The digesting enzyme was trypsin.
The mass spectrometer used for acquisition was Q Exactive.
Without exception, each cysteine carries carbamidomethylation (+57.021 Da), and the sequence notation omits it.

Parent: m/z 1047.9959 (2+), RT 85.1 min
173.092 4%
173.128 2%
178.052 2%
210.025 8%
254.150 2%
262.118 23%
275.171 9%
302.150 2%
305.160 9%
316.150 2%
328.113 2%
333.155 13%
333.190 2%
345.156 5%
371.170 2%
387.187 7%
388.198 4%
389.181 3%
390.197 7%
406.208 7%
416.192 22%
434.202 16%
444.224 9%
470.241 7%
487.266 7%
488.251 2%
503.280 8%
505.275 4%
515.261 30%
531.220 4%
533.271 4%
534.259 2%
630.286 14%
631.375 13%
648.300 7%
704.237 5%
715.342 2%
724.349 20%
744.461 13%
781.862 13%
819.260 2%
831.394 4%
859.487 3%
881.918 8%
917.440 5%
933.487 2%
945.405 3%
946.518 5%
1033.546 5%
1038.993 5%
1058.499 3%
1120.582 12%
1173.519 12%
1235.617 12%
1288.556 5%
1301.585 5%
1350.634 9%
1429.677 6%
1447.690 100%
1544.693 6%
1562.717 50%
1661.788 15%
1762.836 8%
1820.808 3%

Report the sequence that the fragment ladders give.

For the precursor at m/z 1047.9959 in charge state 2+, the neutral mass is 2093.977 Da.

y series read C-terminus first; origin at water plus a proton (19.018):
y(n) 275.171: +256.153 = a gap that could be K + Q
y(n) 390.197: +115.026 = D
y(n) 503.280: +113.083 = L/I
y(n) 631.375: +128.095 = K
y(n) 744.461: +113.086 = L/I
y(n) 859.487: +115.026 = D
y(n) 946.518: +87.031 = S
y(n) 1033.546: +87.028 = S
y(n) 1120.582: +87.036 = S
y(n) 1235.617: +115.035 = D
y(n) 1350.634: +115.017 = D
y(n) 1447.690: +97.056 = P
y(n) 1562.717: +115.027 = D
y(n) 1661.788: +99.071 = V
y(n) 1762.836: +101.048 = T
Difference between MH+ and the last y ion: 332.15 = an unresolved gap

b-ion series, N-terminus onward, starting at 1.007 (a proton):
b(n) 262.118: +261.111 = a gap that could be F + N
b(n) 333.155: +71.037 = A
b(n) 434.202: +101.047 = T
b(n) 533.271: +99.069 = V
b(n) 648.300: +115.029 = D
b(n) 1820.808: +1172.508 = an unresolved gap
The gap from the last b ion to the whole peptide (MH+, less water) is 256.17, which corresponds to a gap that could be K + Q

Reading, N- to C-terminus: [261.111]ATVDPDDSSSDLKLD[256.153] (unresolved stretches are given as masses). Mass does not tell L from I, so L stands for either.

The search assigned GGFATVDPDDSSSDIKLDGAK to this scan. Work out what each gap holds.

- GGF: calculated 261.111, observed 261.111
- GAK: calculated 256.154, observed 256.153
Total: 2093.975 Da calculated, 2093.977 Da from the precursor.

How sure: secure
Identified fragments: 173.09 (internal-AT); 262.12 (b3); 275.17 (y3); 305.16 (a4); 316.15 (internal-TVD); 328.11 (internal-DPD); 333.16 (b4); 387.19 (internal-ATVD); 390.20 (y4); 406.21 (a5); 416.19 (b5-H2O); 434.20 (b5); 503.28 (y5); 505.28 (a6); 515.26 (b6-H2O); 533.27 (b6); 630.29 (b7-H2O); 631.38 (y6); 648.30 (b7); 715.34 (y14-H2O 2+); 724.35 (y14 2+); 744.46 (y7); 781.86 (y15 2+); 831.39 (y16 2+); 859.49 (y8); 881.92 (y17 2+); 917.44 (y18 2+); 946.52 (y9); 1033.55 (y10); 1038.99 (p-H2O 2+); 1120.58 (y11); 1235.62 (y12); 1350.63 (y13); 1429.68 (y14-H2O); 1447.69 (y14); 1544.69 (y15-H2O); 1562.72 (y15); 1661.79 (y16); 1762.84 (y17); 1820.81 (b18)